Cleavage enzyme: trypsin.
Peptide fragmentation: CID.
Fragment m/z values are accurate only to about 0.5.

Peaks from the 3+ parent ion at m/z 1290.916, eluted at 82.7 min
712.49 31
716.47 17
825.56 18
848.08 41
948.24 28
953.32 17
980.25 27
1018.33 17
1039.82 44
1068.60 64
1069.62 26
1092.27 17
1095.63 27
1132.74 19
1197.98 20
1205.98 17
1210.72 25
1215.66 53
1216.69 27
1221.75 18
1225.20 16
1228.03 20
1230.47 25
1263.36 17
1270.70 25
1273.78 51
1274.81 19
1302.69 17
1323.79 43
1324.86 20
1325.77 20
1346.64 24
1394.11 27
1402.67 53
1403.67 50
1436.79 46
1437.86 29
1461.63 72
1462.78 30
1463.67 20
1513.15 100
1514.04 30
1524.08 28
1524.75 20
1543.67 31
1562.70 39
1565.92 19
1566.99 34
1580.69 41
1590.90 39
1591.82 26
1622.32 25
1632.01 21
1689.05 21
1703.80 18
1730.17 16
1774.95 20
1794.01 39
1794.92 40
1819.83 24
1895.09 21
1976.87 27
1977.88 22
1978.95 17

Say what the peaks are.
y6 712.49, y7 +I 825.56, y9 +DQ 1068.60, y10 +F 1215.66, y11 +M 1346.64, y12 +D 1461.63, y13 +E 1590.90, y14 +L 1703.80, y17 +GTD 1976.87, y18 2+ +T 1039.82, b10 1095.63, b11 +D 1210.72, b12 +L 1323.79, b13 +L 1436.79, b14 +E 1565.92, b15 2+ +E 848.08, b16 +V 1794.01, b17 +T 1895.09, b17 2+ 948.24, b22 2+ 1205.98, b23 2+ +D 1263.36, b27 2+ 1524.08, b28 2+ +I 1580.69, y17-H2O 2+ 980.25, b19-H2O 2+ 1018.33, y9 13C 1069.62, y10 13C 1216.69, b12 13C 1324.86, b13 13C 1437.86, y12 13C 1462.78, y13 13C 1591.82, b16 13C 1794.92, y17 13C 1977.88

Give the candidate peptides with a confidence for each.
{"TALESHEDLVDLLEEVTGTDLEDMFDQITDSM[Oxidation]DK": "confident"}

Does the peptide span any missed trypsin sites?
None present.

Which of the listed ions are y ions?
y6, y7, y9, y10, y11, y12, y13, y14, y17 and y18.

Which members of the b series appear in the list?
b10, b11, b12, b13, b14, b15, b16, b17, b22, b23, b27 and b28.

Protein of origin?
Uncharacterized protein (SAMN02745229_04003, A0A1M6G0C2, Butyrivibrio fibrisolvens), residues 282 to 315.